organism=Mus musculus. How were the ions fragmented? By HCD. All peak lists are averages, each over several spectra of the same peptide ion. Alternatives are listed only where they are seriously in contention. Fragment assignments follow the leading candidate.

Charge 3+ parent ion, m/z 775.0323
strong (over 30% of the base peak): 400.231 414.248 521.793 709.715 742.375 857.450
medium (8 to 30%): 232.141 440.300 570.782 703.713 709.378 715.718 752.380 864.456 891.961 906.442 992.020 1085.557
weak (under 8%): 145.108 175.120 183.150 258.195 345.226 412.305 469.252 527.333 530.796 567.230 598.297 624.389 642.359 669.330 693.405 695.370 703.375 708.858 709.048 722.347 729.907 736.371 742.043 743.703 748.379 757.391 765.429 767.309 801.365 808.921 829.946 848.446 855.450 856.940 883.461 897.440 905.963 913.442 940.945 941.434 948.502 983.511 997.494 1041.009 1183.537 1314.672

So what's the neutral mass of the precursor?
Taking the proton mass 1.00728 off the m/z and then multiplying by 3 gives 2322.075 Da.

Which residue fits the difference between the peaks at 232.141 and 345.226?
Peak-to-peak difference 113.085; matches leucine or isoleucine (L/I), residue mass 113.084.

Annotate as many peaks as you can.
y1 175.120 | y4 400.231 | y5 567.230 | y7 767.309 | y9++ 570.782 | y14++ 801.365 | y16++ 906.442 | b1 232.141 | b2 345.226 | b10 1183.537 | y5-H3PO4 469.252 | y6-H3PO4 598.297 | y7-H3PO4 669.330 | y9-H3PO4++ 521.793 | y13-H3PO4++ 708.858 | y14-H3PO4++ 752.380 | y15-H3PO4++ 808.921 | y16-H3PO4++ 857.450 | y16-H2O++ 897.440 | y17-H3PO4++ 940.945 | b3-H3PO4 414.248 | b5-H3PO4 624.389 | b10-H3PO4 1085.557 | b12-H3PO4++ 729.907 | b13-H3PO4++ 765.429 | b14-H3PO4++ 829.946 | b15-H3PO4++ 913.442 | b17-H3PO4++ 997.494 | p-H3PO4+++ 742.375 | tag ion 145.108 | y17-H3PO4++ isotope 941.434

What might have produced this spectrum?
(+144.10)-SLS(+79.97)PLSGTTDTK(+144.10)AES(+79.97)PAGR
Confidence in the match: confident

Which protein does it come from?
Apoptotic chromatin condensation inducer in the nucleus (Acin1, Q9JIX8), residues 477 to 495.

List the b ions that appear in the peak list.
b1, b2 and b10.

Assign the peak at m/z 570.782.
You are looking at y9++ at m/z 570.782, which corresponds to the last 9 residues (TKAESPAGR), charge 2+.